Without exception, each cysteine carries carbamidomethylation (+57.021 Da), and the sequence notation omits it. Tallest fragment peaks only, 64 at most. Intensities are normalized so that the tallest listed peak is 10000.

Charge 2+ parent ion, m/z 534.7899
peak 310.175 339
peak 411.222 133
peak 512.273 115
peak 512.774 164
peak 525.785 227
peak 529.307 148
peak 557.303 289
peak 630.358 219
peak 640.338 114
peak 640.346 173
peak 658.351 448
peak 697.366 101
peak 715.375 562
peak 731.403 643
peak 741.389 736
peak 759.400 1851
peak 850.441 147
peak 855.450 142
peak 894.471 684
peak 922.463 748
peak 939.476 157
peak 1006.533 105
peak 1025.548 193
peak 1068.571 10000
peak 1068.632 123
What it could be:
#1 GRITETTYK: 99%
Mods: none; Precursor mass error: +3.9 ppm; Share of listed intensity explained: 91%; Bonds covered: 5 of 8; Taxon: Chryseobacterium nematophagum; Cleavage: one end was not made by the enzyme; Order not fixed by the main ion series: G1-R2, I3-E5
Labelled peaks: y2 at 310.175, y3 at 411.222, y4 at 512.273, y7 at 855.450, b5 at 557.303, b6 at 658.351, b7 at 759.400, b8 at 922.463, b6-H2O at 640.338, b7-H2O at 741.389, a5 at 529.307, a6 at 630.358, a7 at 731.403, a8 at 894.471, p-H2O(2+) at 525.785, p at 1068.571

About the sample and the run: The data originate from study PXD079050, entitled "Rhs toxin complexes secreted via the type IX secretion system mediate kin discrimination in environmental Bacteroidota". The material is from Chryseobacterium nematophagum. Experimental condition: material: culture supernatant (secreted proteins); genotype: wild type; time: overnight culture; extract: TCA precipitation. Digested with trypsin. MS instrument: timsTOF HT.